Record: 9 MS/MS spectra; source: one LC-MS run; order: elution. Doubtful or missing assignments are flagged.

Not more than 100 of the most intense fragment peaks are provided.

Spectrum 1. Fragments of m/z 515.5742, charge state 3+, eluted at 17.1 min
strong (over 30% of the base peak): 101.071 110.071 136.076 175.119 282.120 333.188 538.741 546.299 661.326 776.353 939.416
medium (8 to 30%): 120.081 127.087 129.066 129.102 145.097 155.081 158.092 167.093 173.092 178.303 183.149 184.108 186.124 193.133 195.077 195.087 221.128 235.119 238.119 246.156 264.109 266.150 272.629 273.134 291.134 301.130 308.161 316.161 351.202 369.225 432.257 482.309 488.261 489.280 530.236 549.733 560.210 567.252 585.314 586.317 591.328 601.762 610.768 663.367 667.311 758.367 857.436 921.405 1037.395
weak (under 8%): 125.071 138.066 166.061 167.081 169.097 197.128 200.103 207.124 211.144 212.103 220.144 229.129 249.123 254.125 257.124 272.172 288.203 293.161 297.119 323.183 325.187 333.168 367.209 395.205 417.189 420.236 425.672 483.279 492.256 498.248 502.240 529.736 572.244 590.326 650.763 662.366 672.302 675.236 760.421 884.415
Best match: NPLSGHYDDGGVSAR (99%)
Assignments:
immonium H: 110.071
immonium Y: 136.076
y(1)-NH3: 158.092
internal GH-CO: 167.093
y(1): 175.119
internal PL-CO: 183.149
a(2): 184.108
b(2)-NH3: 195.077
internal GH: 195.087
internal PL: 211.144
b(2): 212.103
y(2)-NH3: 229.129
y(2): 246.156
internal SGH-H2O: 264.109
internal HY-CO: 273.134
internal SGH: 282.120
internal HY: 301.130
b(3)-NH3: 308.161
y(3)-NH3: 316.161
b(3): 325.187
y(3): 333.188
internal LSGH: 395.205
y(4): 432.257
y(5): 489.280
internal PLSGH: 492.256
y(10)-H2O++: 529.736
y(10)++: 538.741
y(6): 546.299
y(11)++: 567.252
y(12)-H2O++: 601.762
y(12)++: 610.768
y(7): 661.326
y(13)++: 667.311
y(8): 776.353
y(9)-H2O: 921.405
y(9): 939.416

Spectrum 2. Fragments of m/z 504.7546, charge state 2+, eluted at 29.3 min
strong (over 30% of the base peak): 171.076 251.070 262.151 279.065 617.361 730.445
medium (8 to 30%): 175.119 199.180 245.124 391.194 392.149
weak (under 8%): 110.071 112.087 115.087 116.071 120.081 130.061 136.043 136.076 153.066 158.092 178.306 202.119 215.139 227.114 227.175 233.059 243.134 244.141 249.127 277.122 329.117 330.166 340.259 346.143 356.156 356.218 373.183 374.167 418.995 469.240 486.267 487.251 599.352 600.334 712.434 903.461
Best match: DM(diox)LILESR (85%) or something else (15%)
Assignments:
immonium R-NH3: 112.087
y(1)-NH3: 158.092
y(1): 175.119
internal LI-CO: 199.180
internal LE-CO: 215.139
internal LI: 227.175
internal LE: 243.134
y(2)-H2O: 244.141
y(2)-NH3: 245.124
internal M(diox)L-CO: 249.127
a(2): 251.070
y(2): 262.151
internal M(diox)L: 277.122
b(2): 279.065
internal LES: 330.166
internal LIL: 340.259
internal ILE: 356.218
y(3)-H2O: 373.183
y(3)-NH3: 374.167
y(3): 391.194
b(3): 392.149
y(4)-H2O: 486.267
y(4)-NH3: 487.251
y(5)-H2O: 599.352
y(5)-NH3: 600.334
y(5): 617.361
y(6)-H2O: 712.434
y(6): 730.445

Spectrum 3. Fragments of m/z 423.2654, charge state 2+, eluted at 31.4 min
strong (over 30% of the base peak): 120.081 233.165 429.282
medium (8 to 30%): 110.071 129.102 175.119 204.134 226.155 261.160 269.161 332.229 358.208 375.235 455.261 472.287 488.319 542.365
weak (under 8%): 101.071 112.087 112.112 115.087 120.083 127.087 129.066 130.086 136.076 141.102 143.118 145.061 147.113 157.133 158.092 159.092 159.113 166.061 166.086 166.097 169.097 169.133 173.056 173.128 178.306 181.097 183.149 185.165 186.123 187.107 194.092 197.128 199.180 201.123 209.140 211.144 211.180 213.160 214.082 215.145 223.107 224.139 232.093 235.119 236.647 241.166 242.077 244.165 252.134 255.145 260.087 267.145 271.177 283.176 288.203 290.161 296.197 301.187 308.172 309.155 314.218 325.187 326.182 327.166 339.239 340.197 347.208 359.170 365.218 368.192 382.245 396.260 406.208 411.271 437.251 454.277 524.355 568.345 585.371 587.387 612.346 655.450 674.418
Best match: FLLPK(carb)GK (80%) or (carb)-FLLPKGK (5%)
The site of the modification is ambiguous.
Assignments for the first candidate:
immonium F: 120.081
y(1)-H2O: 129.102
y(1)-NH3: 130.086
y(1): 147.113
internal LP-CO: 183.149
y(2)-H2O: 186.123
y(2)-NH3: 187.107
y(2): 204.134
internal LP: 211.144
a(2): 233.165
y(4)++: 236.647
internal PK(carb)-CO: 241.166
b(2): 261.160
internal PK(carb): 269.161
internal PK(carb)G: 326.182
y(3)-NH3: 358.208
y(3): 375.235
internal LPK(carb): 382.245
y(4)-H2O: 454.277
y(4)-NH3: 455.261
y(4): 472.287
y(5)-NH3: 568.345
y(5): 585.371

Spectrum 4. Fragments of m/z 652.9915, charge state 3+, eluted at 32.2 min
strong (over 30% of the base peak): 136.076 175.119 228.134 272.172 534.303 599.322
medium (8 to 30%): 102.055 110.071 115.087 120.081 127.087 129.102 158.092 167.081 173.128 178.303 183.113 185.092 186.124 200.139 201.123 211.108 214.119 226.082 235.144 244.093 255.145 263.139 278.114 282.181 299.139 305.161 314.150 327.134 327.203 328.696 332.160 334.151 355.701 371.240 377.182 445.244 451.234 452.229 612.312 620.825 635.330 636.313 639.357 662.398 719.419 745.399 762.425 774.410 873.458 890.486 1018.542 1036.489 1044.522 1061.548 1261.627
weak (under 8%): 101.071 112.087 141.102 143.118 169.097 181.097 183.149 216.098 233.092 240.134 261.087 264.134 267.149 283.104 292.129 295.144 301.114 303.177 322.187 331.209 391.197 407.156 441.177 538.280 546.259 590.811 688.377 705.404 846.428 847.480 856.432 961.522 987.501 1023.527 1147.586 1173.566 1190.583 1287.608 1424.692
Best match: no peptide assigned

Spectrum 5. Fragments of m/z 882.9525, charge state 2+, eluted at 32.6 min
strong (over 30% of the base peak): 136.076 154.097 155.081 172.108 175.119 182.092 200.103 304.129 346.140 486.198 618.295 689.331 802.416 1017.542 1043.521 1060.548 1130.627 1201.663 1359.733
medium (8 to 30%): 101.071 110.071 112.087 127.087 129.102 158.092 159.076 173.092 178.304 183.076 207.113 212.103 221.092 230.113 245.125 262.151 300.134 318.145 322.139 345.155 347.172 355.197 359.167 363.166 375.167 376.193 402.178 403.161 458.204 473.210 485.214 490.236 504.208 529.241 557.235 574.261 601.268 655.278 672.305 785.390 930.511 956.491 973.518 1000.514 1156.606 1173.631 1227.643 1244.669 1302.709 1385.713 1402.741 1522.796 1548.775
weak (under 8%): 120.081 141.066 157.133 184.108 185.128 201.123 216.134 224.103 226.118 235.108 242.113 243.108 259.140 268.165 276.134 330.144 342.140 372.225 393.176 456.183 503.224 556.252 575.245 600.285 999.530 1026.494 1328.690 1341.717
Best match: QAYGTALSK(carb)LAQNNSR (90%)
Assignments:
a(1): 101.071
immonium R-NH3: 112.087
immonium Y: 136.076
internal GT-H2O: 141.066
internal TA-H2O: 155.081
internal AL-CO: 157.133
y(1)-NH3: 158.092
internal GT: 159.076
a(2): 172.108
internal TA: 173.092
y(1): 175.119
b(2)-H2O: 182.092
b(2)-NH3: 183.076
internal AL: 185.128
b(2): 200.103
internal LS: 201.123
internal AY-CO: 207.113
internal GTA-H2O: 212.103
internal YG: 221.092
internal GTA: 230.113
internal AY: 235.108
internal QN: 243.108
y(2)-NH3: 245.125
internal SK(carb): 259.140
y(2): 262.151
internal YGT-H2O: 304.129
internal YGT: 322.139
b(3)-H2O: 345.155
b(3)-NH3: 346.140
y(3)-NH3: 359.167
b(3): 363.166
internal LSK(carb): 372.225
y(3): 376.193
internal AYGT: 393.176
b(4)-H2O: 402.178
b(4)-NH3: 403.161
y(4)-NH3: 473.210
y(4): 490.236
b(5)-H2O: 503.224
b(5)-NH3: 504.208
b(6)-H2O: 574.261
b(6)-NH3: 575.245
y(5)-H2O: 600.285
y(5)-NH3: 601.268
y(5): 618.295
y(6)-NH3: 672.305
y(6): 689.331
y(7)-NH3: 785.390
y(7): 802.416
y(8)-NH3: 956.491
y(8): 973.518
y(9)-NH3: 1043.521
y(9): 1060.548
y(10)-NH3: 1156.606
y(10): 1173.631
y(11)-NH3: 1227.643
y(11): 1244.669
y(12)-NH3: 1328.690
y(13)-NH3: 1385.713
y(13): 1402.741
y(14)-NH3: 1548.775

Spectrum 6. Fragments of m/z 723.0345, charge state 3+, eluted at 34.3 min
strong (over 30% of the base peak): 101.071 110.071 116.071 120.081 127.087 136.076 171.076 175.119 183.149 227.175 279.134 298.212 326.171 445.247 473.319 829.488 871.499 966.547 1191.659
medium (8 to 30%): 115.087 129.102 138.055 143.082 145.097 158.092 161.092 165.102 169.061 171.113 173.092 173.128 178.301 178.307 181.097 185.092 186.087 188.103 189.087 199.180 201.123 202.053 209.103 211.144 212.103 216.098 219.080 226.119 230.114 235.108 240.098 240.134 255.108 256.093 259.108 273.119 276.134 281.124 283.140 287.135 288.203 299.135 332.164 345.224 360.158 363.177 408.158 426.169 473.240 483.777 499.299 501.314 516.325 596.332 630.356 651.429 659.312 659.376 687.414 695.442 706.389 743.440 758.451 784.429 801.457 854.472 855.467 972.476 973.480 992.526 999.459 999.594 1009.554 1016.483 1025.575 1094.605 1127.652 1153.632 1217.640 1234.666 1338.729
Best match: none found

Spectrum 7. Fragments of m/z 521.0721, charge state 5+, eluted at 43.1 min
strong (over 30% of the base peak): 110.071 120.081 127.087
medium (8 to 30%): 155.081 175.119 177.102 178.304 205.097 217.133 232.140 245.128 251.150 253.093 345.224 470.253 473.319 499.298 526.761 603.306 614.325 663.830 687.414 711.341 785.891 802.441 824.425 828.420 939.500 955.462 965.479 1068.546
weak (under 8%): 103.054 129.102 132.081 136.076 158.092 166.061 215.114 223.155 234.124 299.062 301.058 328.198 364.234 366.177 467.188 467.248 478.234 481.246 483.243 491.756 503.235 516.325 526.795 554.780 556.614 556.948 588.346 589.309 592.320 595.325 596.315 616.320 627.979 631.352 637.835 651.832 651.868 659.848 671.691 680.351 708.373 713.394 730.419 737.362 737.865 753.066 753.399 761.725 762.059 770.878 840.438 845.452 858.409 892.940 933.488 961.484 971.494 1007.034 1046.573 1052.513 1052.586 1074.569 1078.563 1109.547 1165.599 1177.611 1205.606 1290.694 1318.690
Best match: no confident match

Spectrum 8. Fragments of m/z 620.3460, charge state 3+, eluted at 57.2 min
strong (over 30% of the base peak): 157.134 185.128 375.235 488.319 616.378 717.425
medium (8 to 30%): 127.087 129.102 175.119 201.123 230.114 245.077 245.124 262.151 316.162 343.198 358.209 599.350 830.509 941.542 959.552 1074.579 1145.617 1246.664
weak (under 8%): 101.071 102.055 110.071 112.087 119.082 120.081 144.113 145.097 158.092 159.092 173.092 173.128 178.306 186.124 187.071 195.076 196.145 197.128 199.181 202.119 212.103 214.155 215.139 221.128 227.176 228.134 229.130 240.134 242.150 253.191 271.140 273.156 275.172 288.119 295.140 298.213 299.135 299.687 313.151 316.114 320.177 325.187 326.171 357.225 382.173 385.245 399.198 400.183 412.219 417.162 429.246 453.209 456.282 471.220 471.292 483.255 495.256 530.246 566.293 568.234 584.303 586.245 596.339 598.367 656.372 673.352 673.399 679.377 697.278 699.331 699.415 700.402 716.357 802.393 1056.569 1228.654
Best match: AILSGK(carb)TADEITQILSR (90%)
Assignments:
immonium Q: 101.071
immonium E: 102.055
immonium R-NH3: 112.087
internal TA-CO: 145.097
a(2): 157.134
y(1)-NH3: 158.092
internal TA: 173.092
internal LS-CO: 173.128
y(1): 175.119
b(2): 185.128
internal AD: 187.071
internal IT-H2O: 197.128
internal IL-CO: 199.181
internal LS: 201.123
internal TQ-CO: 202.119
internal TQ-H2O: 212.103
internal QI-CO: 214.155
internal IT: 215.139
internal IL: 227.176
internal GK(carb): 229.130
internal TQ: 230.114
internal QI: 242.150
internal DE: 245.077
y(2)-NH3: 245.124
y(2): 262.151
internal K(carb)T: 273.156
internal TAD: 288.119
b(3): 298.213
y(5)-H2O++: 299.687
internal ADE: 316.114
internal SGK(carb): 316.162
internal ITQ-H2O: 325.187
internal ITQ: 343.198
y(3)-H2O: 357.225
y(3)-NH3: 358.209
y(3): 375.235
b(4): 385.245
internal TADE: 417.162
internal LSGK(carb): 429.246
internal ITQI: 456.282
y(4)-NH3: 471.292
y(4): 488.319
b(6)-NH3: 596.339
y(5)-H2O: 598.367
y(5)-NH3: 599.350
y(5): 616.378
y(6)-H2O: 699.415
y(6)-NH3: 700.402
y(6): 717.425
y(7): 830.509
y(8)-H2O: 941.542
y(8): 959.552
y(9)-H2O: 1056.569
y(9): 1074.579
y(10): 1145.617
y(11)-H2O: 1228.654
y(11): 1246.664

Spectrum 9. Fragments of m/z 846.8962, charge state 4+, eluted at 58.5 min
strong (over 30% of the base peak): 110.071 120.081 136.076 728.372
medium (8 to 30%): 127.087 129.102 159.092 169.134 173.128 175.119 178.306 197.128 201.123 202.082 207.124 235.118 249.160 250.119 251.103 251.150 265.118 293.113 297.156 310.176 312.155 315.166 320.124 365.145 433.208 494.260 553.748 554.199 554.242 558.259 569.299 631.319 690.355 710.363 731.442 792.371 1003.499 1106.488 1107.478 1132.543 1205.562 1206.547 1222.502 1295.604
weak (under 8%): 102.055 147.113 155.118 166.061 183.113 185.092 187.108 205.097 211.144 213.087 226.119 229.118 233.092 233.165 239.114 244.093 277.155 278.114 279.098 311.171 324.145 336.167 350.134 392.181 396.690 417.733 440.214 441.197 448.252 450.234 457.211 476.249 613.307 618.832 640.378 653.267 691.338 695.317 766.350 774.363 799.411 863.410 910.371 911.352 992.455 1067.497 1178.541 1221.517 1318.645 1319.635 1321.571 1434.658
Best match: LSNYLDPVDELHWDDVIYEGFAPHTM(ox)YK as its M+1 isotope (90%)
Assignments:
immonium E: 102.055
immonium H: 110.071
immonium F: 120.081
y(1)-H2O: 129.102
immonium Y: 136.076
y(1): 147.113
immonium W: 159.092
a(2): 173.128
b(2)-H2O: 183.113
b(2): 201.123
b(3)-H2O: 297.156
y(2): 310.176
internal DPV: 312.155
b(3): 315.166
internal PHT: 336.167
internal YEG: 350.134
internal SNY: 365.145
internal YLD: 392.181
y(6)++: 396.690
internal PVDE: 441.197
y(3): 457.211
y(4)-CH4SO: 494.260
internal HWDD: 554.199
y(4): 558.259
y(5)-CH4SO: 631.319
internal PVDELH: 691.338
y(5): 695.317
y(6)-CH4SO: 728.372
y(6)-H2O: 774.363
y(6): 792.371
y(7)-CH4SO: 799.411
y(7): 863.410
y(9)-CH4SO: 1003.499
y(9): 1067.497
y(10)-CH4SO: 1132.543
y(11)-CH4SO: 1295.604

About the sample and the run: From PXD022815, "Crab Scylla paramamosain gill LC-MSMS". The biological material was derived from Scylla paramamosain. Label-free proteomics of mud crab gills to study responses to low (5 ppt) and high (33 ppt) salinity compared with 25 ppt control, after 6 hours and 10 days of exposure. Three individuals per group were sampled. Gill proteins extracted with 8 M urea and sonication, cleaned up, separated by SDS-PAGE in five fractions, in-gel trypsin digestion, fractions pooled; C18 nanoLC with 194 min gradient on Orbitrap Fusion Lumos, DDA HCD; MaxQuant LFQ. Proteolysis was carried out with trypsin. Instrument used: Orbitrap Fusion Lumos. Fragmentation used: HCD.